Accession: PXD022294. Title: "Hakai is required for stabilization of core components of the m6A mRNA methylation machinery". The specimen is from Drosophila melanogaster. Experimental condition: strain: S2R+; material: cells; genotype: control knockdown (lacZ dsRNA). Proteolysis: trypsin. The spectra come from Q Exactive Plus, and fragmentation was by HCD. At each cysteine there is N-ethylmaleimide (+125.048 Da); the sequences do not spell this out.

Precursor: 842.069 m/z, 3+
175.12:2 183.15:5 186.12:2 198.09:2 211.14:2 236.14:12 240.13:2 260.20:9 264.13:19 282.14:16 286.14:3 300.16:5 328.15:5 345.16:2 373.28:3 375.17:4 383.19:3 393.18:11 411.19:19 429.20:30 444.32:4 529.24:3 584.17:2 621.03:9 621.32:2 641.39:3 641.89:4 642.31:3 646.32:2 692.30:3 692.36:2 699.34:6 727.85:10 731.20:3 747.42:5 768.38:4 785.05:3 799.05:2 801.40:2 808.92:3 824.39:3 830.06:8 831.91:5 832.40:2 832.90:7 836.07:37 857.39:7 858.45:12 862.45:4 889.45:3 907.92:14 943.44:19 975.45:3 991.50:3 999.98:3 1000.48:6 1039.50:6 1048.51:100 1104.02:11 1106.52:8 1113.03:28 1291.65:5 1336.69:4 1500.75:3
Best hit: [Acetyl]-EKEPIATGSDYGKDEDSSEALLK (80%) or EK[Acetyl]EPIATGSDYGKDEDSSEALLK (10%)
Localization is not certain.
Protein match: Spectrin alpha chain (alpha-Spec, P13395)
Location: 911-933
Observed mass: 2523.185 Da
Peaks accounted for under the best match:
175.12 2 ?
183.15 5 int. PI-CO
186.12 2 int. GK
198.09 2 ?
211.14 2 int. PI
236.14 12 ?
240.13 2 ?
260.20 9 y2
264.13 19 ?
282.14 16 b2-H2O
286.14 3 ?
300.16 5 b2
328.15 5 ?
345.16 2 ?
373.28 3 y3
375.17 4 ?
383.19 3 ?
393.18 11 ?
411.19 19 b3-H2O
429.20 30 b3
444.32 4 y4
529.24 3 ?
584.17 2 ?
621.03 9 ?
621.32 2 b5-H2O
641.39 3 ?
641.89 4 ?
642.31 3 ?
646.32 2 y12++
692.30 3 ?
692.36 2 b6-H2O
699.34 6 y20+++
727.85 10 y13++
731.20 3 ?
747.42 5 y7
768.38 4 ?
785.05 3 y22+++
799.05 2 ?
801.40 2 ?
808.92 3 ?
824.39 3 ?
830.06 8 ?
831.91 5 ?
832.40 2 ?
832.90 7 ?
836.07 37 prec-H2O+++
857.39 7 y16++
858.45 12 ?
862.45 4 y8
889.45 3 ?
907.92 14 y17++
943.44 19 y18++
975.45 3 ?
991.50 3 y9
999.98 3 y19++
1000.48 6 y19++ M+1
1039.50 6 y20-H2O++
1048.51 100 y20++
1104.02 11 y21-H2O++
1106.52 8 y10
1113.03 28 y21++
1291.65 5 y12
1336.69 4 ?
1500.75 3 ?